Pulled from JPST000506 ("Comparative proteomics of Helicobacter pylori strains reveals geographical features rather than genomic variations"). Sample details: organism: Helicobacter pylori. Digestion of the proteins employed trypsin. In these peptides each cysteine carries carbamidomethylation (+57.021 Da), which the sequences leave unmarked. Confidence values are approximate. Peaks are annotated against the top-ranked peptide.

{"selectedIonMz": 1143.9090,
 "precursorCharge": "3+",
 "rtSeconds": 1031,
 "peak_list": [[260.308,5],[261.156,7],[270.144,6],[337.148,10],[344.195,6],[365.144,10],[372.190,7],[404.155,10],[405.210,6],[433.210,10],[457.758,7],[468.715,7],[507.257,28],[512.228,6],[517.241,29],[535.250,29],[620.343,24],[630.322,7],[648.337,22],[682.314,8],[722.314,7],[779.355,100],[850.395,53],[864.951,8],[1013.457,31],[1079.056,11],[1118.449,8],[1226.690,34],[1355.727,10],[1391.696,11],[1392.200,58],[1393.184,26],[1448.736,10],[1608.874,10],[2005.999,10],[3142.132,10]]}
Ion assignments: y2 261.156; y6 779.355; y7 850.395; y8 1013.457; y23^2+ 1391.696; b5 372.190; b6 535.250; b7 648.337; b6-H2O 517.241; b7-H2O 630.322; a5 344.195; a6 507.257; a7 620.343; int SGGY 365.144
Proposed sequence: GISGGYLPLSALLTHNEIYNRFYAPYEENK, low; else GISGGYLPLSVLLTHNEIYNQFYAPYEENK, low
Measured neutral mass: 3428.705 Da